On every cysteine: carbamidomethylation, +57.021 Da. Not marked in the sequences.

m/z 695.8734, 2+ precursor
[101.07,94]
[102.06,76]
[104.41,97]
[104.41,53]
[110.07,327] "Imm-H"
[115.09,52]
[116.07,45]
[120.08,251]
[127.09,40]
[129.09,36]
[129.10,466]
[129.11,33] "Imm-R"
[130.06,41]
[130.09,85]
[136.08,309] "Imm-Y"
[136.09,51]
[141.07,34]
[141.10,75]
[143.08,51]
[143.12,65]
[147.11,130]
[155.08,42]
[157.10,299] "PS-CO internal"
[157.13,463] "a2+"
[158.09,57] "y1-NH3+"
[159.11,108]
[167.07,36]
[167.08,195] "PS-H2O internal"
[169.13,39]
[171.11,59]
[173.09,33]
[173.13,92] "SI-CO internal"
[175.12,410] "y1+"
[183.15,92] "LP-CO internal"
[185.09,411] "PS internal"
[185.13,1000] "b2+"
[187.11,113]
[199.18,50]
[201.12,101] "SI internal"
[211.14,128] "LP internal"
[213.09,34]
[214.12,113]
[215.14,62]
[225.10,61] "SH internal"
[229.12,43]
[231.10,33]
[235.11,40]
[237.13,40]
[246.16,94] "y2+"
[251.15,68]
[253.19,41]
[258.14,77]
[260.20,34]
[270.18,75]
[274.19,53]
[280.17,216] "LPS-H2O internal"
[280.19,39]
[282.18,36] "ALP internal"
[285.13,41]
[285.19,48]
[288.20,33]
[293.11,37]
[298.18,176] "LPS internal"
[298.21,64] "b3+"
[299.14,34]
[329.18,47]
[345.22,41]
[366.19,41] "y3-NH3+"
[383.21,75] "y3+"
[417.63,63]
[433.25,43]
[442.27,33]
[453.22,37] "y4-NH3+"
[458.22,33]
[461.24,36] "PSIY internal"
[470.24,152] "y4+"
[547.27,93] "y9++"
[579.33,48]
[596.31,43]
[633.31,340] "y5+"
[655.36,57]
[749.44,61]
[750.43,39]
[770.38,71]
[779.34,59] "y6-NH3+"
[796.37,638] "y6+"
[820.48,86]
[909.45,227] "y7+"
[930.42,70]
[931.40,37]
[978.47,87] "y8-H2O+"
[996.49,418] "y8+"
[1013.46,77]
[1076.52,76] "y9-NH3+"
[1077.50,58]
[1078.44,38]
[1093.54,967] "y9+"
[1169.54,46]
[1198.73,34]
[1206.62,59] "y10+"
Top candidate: LALPSIYYSHAR, strong, 90%
Precursor error: -5.9 ppm
Matched intensity: 65%
Cleavages seen: 10 of 11
Protein: Sulfate adenylyltransferase subunit 2 (cysD, A0ABR4RA44)
Position in protein: 203-214
Stretches of unproven order: L1-A2

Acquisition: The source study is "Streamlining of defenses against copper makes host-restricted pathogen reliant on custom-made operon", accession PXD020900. The sample was obtained from Bordetella bronchiseptica. Recorded for this sample: material: cells; medium: Stainer-Scholte medium. The peptides result from digestion with trypsin. MS used: Q Exactive.